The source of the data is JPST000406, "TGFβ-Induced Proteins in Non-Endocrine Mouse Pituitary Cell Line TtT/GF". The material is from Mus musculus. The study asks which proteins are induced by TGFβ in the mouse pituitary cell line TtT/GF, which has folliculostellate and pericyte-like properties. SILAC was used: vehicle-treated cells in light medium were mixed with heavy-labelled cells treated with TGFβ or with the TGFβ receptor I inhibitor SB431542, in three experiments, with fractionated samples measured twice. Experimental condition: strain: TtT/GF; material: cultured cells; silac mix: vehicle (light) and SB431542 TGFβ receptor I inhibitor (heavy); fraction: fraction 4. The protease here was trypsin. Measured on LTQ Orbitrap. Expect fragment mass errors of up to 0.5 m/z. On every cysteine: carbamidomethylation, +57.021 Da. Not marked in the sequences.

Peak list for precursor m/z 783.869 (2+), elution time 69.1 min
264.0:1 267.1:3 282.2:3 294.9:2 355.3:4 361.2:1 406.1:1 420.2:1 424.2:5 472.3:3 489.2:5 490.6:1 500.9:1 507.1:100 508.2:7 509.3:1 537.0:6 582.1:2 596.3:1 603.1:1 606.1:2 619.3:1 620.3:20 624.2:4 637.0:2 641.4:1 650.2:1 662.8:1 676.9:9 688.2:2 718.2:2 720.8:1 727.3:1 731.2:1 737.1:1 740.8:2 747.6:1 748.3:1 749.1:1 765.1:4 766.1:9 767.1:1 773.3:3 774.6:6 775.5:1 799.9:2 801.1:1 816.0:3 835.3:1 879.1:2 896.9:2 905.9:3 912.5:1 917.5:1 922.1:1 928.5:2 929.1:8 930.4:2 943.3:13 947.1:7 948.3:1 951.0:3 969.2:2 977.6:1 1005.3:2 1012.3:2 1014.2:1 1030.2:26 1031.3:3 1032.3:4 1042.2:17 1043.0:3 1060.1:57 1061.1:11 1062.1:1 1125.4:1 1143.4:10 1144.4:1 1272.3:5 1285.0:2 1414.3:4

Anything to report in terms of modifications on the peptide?
Yes, as follows: a heavy SILAC label on K12.

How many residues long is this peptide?
Peptide length = 12 residues.

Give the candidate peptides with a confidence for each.
MYELSCYLPQEK[Label:13C(6)], near certain

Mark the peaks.
a2 at 267.1; y2 at 282.2; b3 at 424.2; y7++ at 472.3; y4-H2O at 489.2; y4 at 507.1; y4 isotope at 508.2; b4 at 537.0; y5 at 620.3; b5 at 624.2; y11++ at 718.2; y6-H2O at 765.1; b6-H2O at 766.1; b6-H2O isotope at 767.1; precursor-H2O++ at 774.6; b7-H2O at 929.1; y7 at 943.3; b7 at 947.1; b7 isotope at 948.3; y8 at 1030.2; y8 isotope at 1031.3; a8 at 1032.3; b8-H2O at 1042.2; b8-H2O isotope at 1043.0; b8 at 1060.1; b8 isotope at 1061.1; y9 at 1143.4; y9 isotope at 1144.4; y10 at 1272.3; b11 at 1414.3

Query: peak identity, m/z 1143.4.
The identity of the m/z 1143.4 peak is y9: the last 9 residues (LSCYLPQEK), charge 1+.

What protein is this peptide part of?
Myoferlin (Myof, Q69ZN7), residues 1592 to 1603.